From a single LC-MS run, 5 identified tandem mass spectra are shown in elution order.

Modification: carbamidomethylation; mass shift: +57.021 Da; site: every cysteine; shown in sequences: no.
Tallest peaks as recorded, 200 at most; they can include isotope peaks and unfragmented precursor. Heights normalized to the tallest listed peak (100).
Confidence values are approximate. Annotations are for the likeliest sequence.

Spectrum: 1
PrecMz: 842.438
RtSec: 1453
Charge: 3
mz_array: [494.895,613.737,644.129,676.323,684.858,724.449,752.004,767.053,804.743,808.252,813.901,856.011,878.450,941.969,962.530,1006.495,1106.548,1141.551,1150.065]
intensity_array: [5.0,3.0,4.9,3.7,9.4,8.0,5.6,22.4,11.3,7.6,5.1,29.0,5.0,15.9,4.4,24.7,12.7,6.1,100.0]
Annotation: y(20)^2 at 1150.065 | y(17)^2 at 1006.495 | y(20)^3 at 767.053 | y(16)^2 at 941.969 | y(19)^2 at 1106.548 | y(21)^3 at 804.743 | y(12)^2 at 684.858 | y(6) at 724.449 | y(20)-17^2 at 1141.551 | y(14)^2 at 813.901
Call: IISSIEQKEESRGNDDHVSLIR, 90%
Mods: none; Chemical formula: C105H177N33O39; Theoretical neutral mass: 2524.2881 Da; Cleavages seen: 8 of 21; Stretches of unproven order: S4-I5, Q7-K8, S11-D16, H17-R22

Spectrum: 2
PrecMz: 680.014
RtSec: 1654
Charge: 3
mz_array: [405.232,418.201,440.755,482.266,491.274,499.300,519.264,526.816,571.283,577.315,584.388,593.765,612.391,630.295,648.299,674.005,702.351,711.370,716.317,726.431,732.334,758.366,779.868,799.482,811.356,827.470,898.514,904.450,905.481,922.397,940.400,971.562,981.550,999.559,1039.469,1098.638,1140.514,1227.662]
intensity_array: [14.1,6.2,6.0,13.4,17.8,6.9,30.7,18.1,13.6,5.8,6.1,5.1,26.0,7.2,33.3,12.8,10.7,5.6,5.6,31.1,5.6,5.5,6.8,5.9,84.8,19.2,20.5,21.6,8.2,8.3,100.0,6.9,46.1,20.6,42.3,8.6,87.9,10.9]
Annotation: y(7) at 940.400 | y(9) at 1140.514 | y(6) at 811.356 | b(10)-18 at 981.550 | y(8) at 1039.469 | y(5) at 648.299 | b(7) at 726.431 | b(6) at 612.391 | b(10) at 999.559 | b(9) at 898.514 | b(8) at 827.470 | b(10)-18^2 at 491.274 | b(8)-18^2 at 405.232 | b(5)-17 at 482.266 | precursor-18^3 at 674.005 | b(12) at 1227.662 | b(11) at 1098.638 | y(7)-18 at 922.397 | y(5)-18 at 630.295 | b(5) at 499.300 | a(10) at 971.562 | y(3) at 418.201 | a(6) at 584.388 | b(9)-18^2 at 440.755 | a(8) at 799.482
Call: ARGITINTATVEYETENR, 99%
Mods: none; Chemical formula: C85H140N26O32; Theoretical neutral mass: 2037.0127 Da; Cleavages seen: 10 of 17; Stretches of unproven order: A1-T5, E14-T15, E16-R18

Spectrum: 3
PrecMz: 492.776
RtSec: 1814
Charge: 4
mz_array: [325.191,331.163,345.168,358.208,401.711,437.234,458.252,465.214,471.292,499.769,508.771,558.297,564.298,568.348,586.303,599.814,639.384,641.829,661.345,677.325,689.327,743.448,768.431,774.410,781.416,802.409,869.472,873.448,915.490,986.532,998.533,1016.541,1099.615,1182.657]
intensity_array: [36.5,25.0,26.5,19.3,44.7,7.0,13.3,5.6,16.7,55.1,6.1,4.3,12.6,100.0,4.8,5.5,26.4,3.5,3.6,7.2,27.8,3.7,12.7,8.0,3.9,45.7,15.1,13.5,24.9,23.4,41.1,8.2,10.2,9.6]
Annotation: y(5) at 568.348 | internal PEEHPV at 689.327 | y(6) at 639.384 | b(9) at 986.532 | y(3) at 358.208 | y(4) at 471.292 | y(8) at 869.472 | b(8) at 873.448 | y(7) at 768.431 | b(10) at 1099.615 | b(11)-18 at 1182.657 | b(6) at 677.325
Call: IAPEEHPVLLTEAPLNPK, 90%; or VAPEEHPILLTEAPLNPK, 5%
Mods: none; Chemical formula: C90H146N22O27; Theoretical neutral mass: 1967.0728 Da; Cleavages seen: 9 of 17; Stretches of unproven order: I1-H6, P7-V8, N16-K18

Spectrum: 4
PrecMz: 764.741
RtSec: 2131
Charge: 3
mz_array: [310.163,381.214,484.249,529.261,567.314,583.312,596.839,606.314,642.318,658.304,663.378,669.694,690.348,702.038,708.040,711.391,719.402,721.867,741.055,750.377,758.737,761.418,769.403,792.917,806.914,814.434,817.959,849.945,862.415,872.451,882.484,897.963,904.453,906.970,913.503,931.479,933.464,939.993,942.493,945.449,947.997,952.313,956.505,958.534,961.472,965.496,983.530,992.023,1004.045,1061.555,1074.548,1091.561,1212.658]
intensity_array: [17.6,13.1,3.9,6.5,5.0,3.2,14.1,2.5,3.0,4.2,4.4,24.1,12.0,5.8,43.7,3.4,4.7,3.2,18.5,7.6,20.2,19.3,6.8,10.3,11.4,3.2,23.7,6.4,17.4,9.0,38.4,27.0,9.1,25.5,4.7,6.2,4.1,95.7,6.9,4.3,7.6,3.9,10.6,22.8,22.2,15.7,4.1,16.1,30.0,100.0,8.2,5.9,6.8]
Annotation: y(18)^2 at 1061.555 | y(16)^2 at 939.993 | y(18)^3 at 708.040 | y(15)^2 at 882.484 | y(17)^2 at 1004.045 | b(16)-18^2 at 897.963 | b(16)^2 at 906.970 | y(17)^3 at 669.694 | y(14)^2 at 817.959 | precursor-18^3 at 758.737 | y(13)^2 at 761.418 | b(18)^2 at 992.023 | y(10)^2 at 596.839 | y(3) at 381.214 | b(14)^2 at 806.914 | b(17)^2 at 956.505 | b(13)^2 at 750.377 | b(17)-17^2 at 947.997 | b(5) at 529.261 | y(16)-17^2 at 931.479 | y(5) at 567.314 | y(6)-17 at 663.378 | b(6) at 658.304
Call: AVDKDELTVEERNLLSVAYK, 99%
Mods: none; Chemical formula: C100H166N26O35; Theoretical neutral mass: 2291.2009 Da; Cleavages seen: 13 of 19; Stretches of unproven order: A1-V2, T8-E10, E11-N13, Y19-K20

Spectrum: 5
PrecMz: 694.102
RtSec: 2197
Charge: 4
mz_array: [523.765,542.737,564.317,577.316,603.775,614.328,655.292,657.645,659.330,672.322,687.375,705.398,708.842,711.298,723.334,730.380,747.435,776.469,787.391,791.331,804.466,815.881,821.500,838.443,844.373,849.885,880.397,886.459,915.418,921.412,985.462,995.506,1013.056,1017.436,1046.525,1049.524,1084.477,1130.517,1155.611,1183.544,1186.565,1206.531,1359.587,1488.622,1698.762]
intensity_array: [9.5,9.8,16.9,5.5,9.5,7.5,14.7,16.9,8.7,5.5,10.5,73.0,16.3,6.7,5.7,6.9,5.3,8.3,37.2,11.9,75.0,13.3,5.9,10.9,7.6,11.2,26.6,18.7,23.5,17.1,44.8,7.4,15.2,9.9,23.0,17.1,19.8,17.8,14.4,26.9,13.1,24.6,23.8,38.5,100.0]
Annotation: b(8) at 804.466 | b(7) at 705.398 | y(16)^2 at 985.462 | y(7) at 787.391 | y(14)^2 at 880.397 | y(8) at 886.459 | y(9) at 1049.524 | y(13)^2 at 815.881 | y(10) at 1186.565 | b(7)-18 at 687.375 | a(8) at 776.469 | y(6) at 730.380
Call: KVFTTAGVPIEWEEHYVGTEIDPR, 90%
Mods: none; Chemical formula: C127H189N31O39; Theoretical neutral mass: 2772.3759 Da; Cleavages seen: 9 of 23; Stretches of unproven order: K1-G7, P9-I10, W12-E14, T19-R24

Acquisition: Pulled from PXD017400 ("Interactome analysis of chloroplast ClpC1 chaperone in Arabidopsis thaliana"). Sample source (organism): Arabidopsis thaliana. Sample details: material: rosette leaf, StrepTactin affinity eluate. Protease for the digest: trypsin. Data acquired on Q Exactive.